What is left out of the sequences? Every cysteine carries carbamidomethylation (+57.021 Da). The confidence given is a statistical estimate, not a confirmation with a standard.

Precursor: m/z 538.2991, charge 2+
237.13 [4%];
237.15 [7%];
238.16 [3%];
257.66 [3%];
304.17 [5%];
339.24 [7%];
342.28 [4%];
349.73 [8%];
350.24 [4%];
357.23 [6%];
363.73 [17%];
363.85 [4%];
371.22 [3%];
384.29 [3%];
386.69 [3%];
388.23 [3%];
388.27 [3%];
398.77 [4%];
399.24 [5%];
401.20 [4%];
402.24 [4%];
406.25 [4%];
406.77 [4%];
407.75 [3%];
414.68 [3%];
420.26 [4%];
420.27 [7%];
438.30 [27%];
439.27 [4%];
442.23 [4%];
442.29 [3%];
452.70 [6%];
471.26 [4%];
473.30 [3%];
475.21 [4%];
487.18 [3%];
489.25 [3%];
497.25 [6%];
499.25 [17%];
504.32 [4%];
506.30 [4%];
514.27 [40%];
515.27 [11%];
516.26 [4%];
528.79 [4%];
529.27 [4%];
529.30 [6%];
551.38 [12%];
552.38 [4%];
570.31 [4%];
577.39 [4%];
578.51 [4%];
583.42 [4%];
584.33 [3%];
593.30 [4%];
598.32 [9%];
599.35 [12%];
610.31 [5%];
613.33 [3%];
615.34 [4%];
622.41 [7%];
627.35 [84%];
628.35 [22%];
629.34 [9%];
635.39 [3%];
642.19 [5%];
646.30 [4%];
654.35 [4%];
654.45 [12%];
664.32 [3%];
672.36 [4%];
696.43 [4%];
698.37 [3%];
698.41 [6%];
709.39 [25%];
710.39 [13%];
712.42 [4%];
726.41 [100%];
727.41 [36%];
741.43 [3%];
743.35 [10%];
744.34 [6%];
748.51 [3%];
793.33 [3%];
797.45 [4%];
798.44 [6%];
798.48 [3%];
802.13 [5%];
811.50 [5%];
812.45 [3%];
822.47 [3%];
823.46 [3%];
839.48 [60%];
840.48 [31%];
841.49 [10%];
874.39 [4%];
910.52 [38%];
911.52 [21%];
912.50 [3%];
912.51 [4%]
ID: KCPQIVIAF 0.95
PTMs: only the fixed ones | Chemical formula: C50H82N12O12S | Precursor mass error: -5.5 ppm | Matched intensity: 57% | Backbone bonds with an ion: 5 of 8 | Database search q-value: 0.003 | Measured neutral mass: 1074.584 Da | Specificity: one end was not made by the enzyme
Explained peaks: 237.15 is y2, 350.24 is y3, 363.73 is b6++, 497.25 is b4-NH3, 514.27 is b4, 515.27 is b4 M+1, 599.35 is a5, 610.31 is b5-NH3, 627.35 is b5, 628.35 is b5 M+1, 709.39 is b6-NH3, 710.39 is b6-NH3 M+1, 726.41 is b6, 727.41 is b6 M+1, 822.47 is b7-NH3, 839.48 is b7, 840.48 is b7 M+1, 910.52 is b8, 911.52 is b8 M+1

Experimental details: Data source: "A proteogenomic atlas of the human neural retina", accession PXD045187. Species: Homo sapiens. Experimental condition: material: neural retina; clinical group: healthy (no visual impairment). Proteins were digested with chymotrypsin. Data acquired on timsTOF Pro 2. Fragments were measured at unit resolution, so match them within 0.5 m/z.